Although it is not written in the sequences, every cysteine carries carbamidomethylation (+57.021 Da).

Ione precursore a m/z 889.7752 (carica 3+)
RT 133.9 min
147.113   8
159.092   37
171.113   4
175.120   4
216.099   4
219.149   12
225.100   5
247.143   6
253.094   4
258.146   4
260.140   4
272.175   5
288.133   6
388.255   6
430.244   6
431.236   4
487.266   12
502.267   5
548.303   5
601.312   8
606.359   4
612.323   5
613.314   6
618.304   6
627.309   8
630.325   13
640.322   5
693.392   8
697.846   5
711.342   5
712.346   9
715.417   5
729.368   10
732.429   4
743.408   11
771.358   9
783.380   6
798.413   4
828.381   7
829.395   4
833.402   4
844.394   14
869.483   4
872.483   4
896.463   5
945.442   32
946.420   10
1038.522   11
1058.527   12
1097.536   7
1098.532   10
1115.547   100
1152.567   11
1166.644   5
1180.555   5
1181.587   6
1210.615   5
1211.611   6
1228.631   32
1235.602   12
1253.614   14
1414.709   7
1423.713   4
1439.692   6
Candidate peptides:
1. FVQQHMGPLNTWIGLTDQNGPWK (prob. 99%)
Monoisotopic mass: 2666.3064 Da
Mass error: -1.0 ppm
Explained intensity: 74%
Cleavages seen: 17 of 22
From protein: Asialoglycoprotein receptor 1 (Asgr1, P02706)
Protein positions: 199-221
Organism: Rattus norvegicus
Measured neutral mass: 2666.304 Da
Stretches of unproven order: F1-V2, Q3-H5, P8-L9, P21-W22
Annotated peaks:
y1	147.113
Imm-W	159.092
internal IG	171.113
internal NT	216.099
a2	219.149
b2	247.143
internal TW-CO	260.140
internal TW	288.133
y3	430.244
y4	487.266
y5	601.312
a5	612.323
b11-H2O++	618.304
b11++	627.309
b5	640.322
b12-H2O++	711.342
y6-NH3	712.346
y6	729.368
b6	771.358
b7	828.381
y7	844.394
y8	945.442
b9	1038.522
y9	1058.527
y10-H2O	1097.536
y10-NH3	1098.532
y10	1115.547
b10	1152.567
y11-H2O	1210.615
y11-NH3	1211.611
y11	1228.631
b11-H2O	1235.602
b11	1253.614
y12	1414.709
b12	1439.692

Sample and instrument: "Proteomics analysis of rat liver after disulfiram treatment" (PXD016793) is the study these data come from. The sample was obtained from Rattus norvegicus. The sample: strain: Sprague-Dawley; material: liver; treatment: none (standard diet alone); dose: 0 mg/kg body weight; medium: standard diet; time: 12 weeks. The enzyme used for digestion was trypsin. Recorded with HCD fragmentation (instrument: Q Exactive).